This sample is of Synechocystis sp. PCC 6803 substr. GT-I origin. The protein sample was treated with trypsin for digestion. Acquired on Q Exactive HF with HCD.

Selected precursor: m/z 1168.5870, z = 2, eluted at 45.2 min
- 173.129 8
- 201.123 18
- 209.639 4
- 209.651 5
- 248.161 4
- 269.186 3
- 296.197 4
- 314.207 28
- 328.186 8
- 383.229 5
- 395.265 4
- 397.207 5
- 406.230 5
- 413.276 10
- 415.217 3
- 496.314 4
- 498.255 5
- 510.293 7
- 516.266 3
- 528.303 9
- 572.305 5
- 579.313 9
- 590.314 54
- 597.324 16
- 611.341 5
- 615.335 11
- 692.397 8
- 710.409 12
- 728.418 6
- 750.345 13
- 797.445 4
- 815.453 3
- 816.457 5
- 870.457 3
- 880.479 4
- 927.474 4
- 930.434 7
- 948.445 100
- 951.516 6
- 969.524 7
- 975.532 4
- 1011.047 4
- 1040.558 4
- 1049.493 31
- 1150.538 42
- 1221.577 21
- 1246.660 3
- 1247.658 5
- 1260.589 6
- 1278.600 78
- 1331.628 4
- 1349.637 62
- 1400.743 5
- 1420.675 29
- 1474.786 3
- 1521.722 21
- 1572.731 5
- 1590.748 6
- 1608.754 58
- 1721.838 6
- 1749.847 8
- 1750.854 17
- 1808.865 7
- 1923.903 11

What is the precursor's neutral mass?
It comes to 2335.159 Da, via (m/z − 1.00728) × 2.

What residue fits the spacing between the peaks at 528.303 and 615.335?
Gap: 87.032 | Match: serine (S) | Residue mass: 87.032

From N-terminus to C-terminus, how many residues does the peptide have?
The peptide is 24 residues long.

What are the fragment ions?
a2 at 173.129; b2 at 201.123; y2 at 248.161; b3-H2O at 296.197; b3 at 314.207; internal LVD at 328.186; b4-H2O at 395.265; y4 at 406.230; b4 at 413.276; internal LVDS at 415.217; b5-H2O at 510.293; b5 at 528.303; y6-H2O at 572.305; y6 at 590.314; b6-H2O at 597.324; b6 at 615.335; b7-H2O at 710.409; b7 at 728.418; y7 at 750.345; b8-H2O at 797.445; b8 at 815.453; y9-H2O at 930.434; y9 at 948.445; b10-H2O at 969.524; b11-H2O at 1040.558; y10 at 1049.493; y11 at 1150.538; y12 at 1221.577; y13-H2O at 1260.589; y13 at 1278.600; y14-H2O at 1331.628; y14 at 1349.637; y15 at 1420.675; y16 at 1521.722; y17-H2O at 1590.748; y17 at 1608.754; y18 at 1721.838; y19 at 1808.865; y20 at 1923.903

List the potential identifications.
  SILVDSISTAAGATTPTC(+57.02)PSGTTK, probability 99%

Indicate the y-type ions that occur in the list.
y2, y4, y6, y7, y9, y10, y11, y12, y13, y14, y15, y16, y17, y18, y19 and y20.

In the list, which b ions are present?
b2, b3, b4, b5, b6, b7 and b8.